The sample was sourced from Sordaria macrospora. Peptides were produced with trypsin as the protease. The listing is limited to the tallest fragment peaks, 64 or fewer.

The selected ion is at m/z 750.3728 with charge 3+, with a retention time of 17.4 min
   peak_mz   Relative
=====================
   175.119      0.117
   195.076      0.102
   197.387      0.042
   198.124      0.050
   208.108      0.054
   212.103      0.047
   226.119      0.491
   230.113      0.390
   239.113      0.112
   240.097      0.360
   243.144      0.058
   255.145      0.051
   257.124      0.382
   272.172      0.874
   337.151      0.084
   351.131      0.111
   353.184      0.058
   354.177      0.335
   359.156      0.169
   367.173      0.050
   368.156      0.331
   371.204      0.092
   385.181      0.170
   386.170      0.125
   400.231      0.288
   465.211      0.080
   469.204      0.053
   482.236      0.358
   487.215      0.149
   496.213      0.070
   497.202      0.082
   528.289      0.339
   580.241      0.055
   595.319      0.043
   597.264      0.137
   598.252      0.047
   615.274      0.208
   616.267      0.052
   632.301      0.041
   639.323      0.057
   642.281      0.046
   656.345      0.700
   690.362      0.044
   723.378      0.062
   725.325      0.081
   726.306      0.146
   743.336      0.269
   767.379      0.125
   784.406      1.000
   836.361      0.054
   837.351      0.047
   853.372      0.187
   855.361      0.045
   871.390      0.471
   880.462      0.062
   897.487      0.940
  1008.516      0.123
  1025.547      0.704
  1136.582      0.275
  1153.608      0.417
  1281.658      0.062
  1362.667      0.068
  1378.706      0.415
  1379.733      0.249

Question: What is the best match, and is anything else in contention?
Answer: TQEQQQQPQQQLQQQQPR, 99%

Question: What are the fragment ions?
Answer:
175.119  y1
272.172  y2
400.231  y3
528.289  y4
656.345  y5
784.406  y6
897.487  y7
1025.547  y8
1153.608  y9
1281.658  y10
1378.706  y11
230.113  b2
359.156  b3
487.215  b4
615.274  b5
743.336  b6
871.390  b7
255.145  y2-NH3
639.323  y5-NH3
767.379  y6-NH3
880.462  y7-NH3
1008.516  y8-NH3
1136.582  y9-NH3
212.103  b2-H2O
469.204  b4-H2O
597.264  b5-H2O
598.252  b5-NH3
725.325  b6-H2O
726.306  b6-NH3
853.372  b7-H2O
198.124  internal QP-CO
226.119  internal QP
257.124  internal QQ
354.177  internal QQP
368.156  internal QEQ-H2O
385.181  internal QQQ
386.170  internal QEQ
482.236  internal QQQP
595.319  internal PQQQL
723.378  internal PQQQLQ

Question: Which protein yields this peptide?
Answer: PHD-type domain-containing protein (SMACR_00156, A0A8S8ZG89), residues 4 to 21.